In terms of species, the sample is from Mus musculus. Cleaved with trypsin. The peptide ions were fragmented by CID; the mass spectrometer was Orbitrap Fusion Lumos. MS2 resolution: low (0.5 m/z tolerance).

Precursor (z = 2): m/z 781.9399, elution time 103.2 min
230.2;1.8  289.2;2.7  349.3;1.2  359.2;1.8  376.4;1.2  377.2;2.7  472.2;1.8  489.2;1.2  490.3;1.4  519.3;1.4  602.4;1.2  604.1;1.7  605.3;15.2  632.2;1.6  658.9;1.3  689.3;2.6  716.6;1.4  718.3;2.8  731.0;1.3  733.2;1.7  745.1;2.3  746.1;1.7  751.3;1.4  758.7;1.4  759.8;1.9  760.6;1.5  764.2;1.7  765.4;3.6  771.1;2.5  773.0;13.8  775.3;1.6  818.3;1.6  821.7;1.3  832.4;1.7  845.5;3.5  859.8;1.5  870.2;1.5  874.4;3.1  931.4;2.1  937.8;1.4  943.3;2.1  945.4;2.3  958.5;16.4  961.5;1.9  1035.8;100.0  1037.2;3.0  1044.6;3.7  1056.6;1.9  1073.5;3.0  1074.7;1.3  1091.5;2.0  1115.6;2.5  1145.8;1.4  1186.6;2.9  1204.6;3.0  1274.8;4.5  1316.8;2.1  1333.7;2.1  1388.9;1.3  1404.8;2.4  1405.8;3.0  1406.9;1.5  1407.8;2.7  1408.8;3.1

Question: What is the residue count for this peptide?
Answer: 12 amino acid residues.

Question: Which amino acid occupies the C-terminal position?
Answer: Residue: arginine (R).

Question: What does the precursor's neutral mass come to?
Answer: That works out to 1561.865 Da: (m/z − 1.00728) × 2.

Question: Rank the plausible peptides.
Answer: [TMT6plex]-FLDLGVSIAENR, very high, 99%

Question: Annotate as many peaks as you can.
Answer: 958.5 [y9], 605.3 [b3], 773.0 [p-H2O++], 1274.8 [b10], 845.5 [y8], 874.4 [b6], 1073.5 [y10], 1186.6 [y11], 718.3 [b4], 377.2 [b1], 289.2 [y2], 689.3 [y6], 961.5 [b7], 489.2 [y4]